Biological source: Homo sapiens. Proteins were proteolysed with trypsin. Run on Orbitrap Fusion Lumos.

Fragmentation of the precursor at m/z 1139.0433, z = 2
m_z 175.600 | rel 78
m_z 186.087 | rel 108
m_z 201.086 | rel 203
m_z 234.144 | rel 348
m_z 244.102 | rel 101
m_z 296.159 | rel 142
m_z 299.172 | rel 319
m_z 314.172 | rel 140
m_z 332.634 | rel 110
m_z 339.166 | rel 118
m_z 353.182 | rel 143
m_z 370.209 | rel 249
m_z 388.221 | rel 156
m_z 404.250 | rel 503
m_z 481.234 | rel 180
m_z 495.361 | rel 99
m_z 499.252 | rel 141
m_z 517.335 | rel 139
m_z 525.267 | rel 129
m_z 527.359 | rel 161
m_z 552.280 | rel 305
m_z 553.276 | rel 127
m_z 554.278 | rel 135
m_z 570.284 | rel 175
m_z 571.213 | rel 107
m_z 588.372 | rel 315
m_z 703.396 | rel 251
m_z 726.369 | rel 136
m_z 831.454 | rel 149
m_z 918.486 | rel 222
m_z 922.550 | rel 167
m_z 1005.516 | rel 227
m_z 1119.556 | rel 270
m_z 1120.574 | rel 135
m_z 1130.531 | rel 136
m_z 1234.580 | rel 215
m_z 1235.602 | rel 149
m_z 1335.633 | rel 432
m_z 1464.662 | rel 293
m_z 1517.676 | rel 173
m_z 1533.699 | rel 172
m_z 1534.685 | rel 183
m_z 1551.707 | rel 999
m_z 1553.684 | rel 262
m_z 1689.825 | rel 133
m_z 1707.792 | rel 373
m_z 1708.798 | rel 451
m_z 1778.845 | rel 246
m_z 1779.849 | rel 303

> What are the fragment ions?
  186.087 int. GQ
  201.086 b2+
  234.144 y2+
  296.159 b3-H2O+
  299.172 int. LGQ
  314.172 b3+
  353.182 b4-H2O+
  370.209 int. ALGQ
  404.250 y4+
  481.234 b5-H2O+
  499.252 b5+
  517.335 y5+
  552.280 b6-H2O+
  570.284 b6+
  588.372 y6+
  703.396 y7+
  726.369 b8+
  831.454 y8+
  918.486 y9+
  1005.516 y10+
  1119.556 y11+
  1130.531 parent-NH3++
  1234.580 y12+
  1335.633 y13+
  1464.662 y14+
  1533.699 y15-H2O+
  1534.685 y15-NH3+
  1551.707 y15+
  1707.792 y17+
  1708.798 y17+ iso1
  1778.845 y18+
  1779.849 y18+ iso1

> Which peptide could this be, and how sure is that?
EALGQAGVSETDNSSQDALGLSK
Probability correct: 0.99

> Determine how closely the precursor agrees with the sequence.
Calculated m/z: 1139.0457; error: -2.1 ppm.